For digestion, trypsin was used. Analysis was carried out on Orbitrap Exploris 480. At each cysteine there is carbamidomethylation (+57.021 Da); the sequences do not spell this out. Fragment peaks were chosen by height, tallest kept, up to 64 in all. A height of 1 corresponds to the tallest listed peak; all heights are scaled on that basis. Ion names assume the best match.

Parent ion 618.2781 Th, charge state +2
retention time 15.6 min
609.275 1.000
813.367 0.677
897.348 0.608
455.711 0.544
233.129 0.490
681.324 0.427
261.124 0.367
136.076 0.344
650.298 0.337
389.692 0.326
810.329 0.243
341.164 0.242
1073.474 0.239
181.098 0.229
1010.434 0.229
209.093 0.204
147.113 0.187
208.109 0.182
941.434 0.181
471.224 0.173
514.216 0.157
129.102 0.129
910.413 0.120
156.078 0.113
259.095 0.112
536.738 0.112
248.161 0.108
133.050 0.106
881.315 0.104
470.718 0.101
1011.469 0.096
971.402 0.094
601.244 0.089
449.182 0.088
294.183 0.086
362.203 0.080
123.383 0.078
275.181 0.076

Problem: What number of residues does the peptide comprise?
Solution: Its length is 10 residues.

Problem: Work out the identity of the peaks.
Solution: 129.102 y1-H2O | 147.113 y1 | 208.109 b2-H2O | 209.093 b2-NH3 | 248.161 y2 | 362.203 y3 | 449.182 y7++ | 609.275 prec-H2O++ | 650.298 y5 | 810.329 y6 | 897.348 y7 | 1010.434 y8

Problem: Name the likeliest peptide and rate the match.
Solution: {"QPISCCQNTK": "near certain, 99%"}

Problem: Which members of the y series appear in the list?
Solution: y1, y2, y3, y5, y6, y7 and y8.

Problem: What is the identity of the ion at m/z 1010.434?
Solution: The signal at m/z 1010.434 corresponds to y8, namely the last 8 residues (ISCCQNTK), charge 1+.

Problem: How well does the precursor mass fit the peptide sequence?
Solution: The error is -1.5 ppm, given a calculated m/z of 618.2790.

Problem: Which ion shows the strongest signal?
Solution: m/z 609.275, ion prec-H2O++, the whole peptide after loss of water.